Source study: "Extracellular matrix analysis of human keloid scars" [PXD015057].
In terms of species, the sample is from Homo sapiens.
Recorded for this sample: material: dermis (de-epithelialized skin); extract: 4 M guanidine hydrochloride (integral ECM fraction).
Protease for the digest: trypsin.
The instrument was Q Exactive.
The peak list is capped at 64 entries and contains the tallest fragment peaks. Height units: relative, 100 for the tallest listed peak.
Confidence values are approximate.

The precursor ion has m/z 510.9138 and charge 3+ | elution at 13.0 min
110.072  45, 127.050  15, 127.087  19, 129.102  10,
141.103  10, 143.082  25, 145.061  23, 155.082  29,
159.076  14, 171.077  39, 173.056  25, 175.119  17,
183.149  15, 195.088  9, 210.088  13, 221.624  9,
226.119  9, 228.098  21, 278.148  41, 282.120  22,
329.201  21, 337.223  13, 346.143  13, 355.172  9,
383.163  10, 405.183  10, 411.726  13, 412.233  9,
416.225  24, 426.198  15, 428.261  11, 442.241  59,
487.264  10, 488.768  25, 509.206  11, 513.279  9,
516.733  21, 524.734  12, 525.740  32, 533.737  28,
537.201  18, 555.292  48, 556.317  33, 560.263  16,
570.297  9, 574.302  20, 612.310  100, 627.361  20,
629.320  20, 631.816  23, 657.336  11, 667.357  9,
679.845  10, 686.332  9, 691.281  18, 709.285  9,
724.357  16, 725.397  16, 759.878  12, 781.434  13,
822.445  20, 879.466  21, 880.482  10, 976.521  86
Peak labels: 175.119 (y1) | 442.241 (y4) | 221.624 (y4++) | 555.292 (y5) | 278.148 (y5++) | 612.310 (y6) | 725.397 (y7) | 822.445 (y8) | 411.726 (y8++) | 879.466 (y9) | 976.521 (y10) | 488.768 (y10++) | 629.320 (y13++) | 679.845 (y14++) | 173.056 (b2) | 709.285 (b8) | 537.201 (b6-H2O) | 691.281 (b8-H2O) | 346.143 (b8-H2O++) | 145.061 (a2) | 127.087 (internal PG-CO) | 143.082 (internal GP[+15.9949]-CO) | 155.082 (internal PG) | 159.076 (internal GT) | 171.077 (internal GP[+15.9949]) | 195.088 (internal GH) | 282.120 (internal SGH) | 110.072 (imm H)
Peptide matches: {"DGTSGHPGPIGP[+15.9949]P[+15.9949]GPR": "medium"}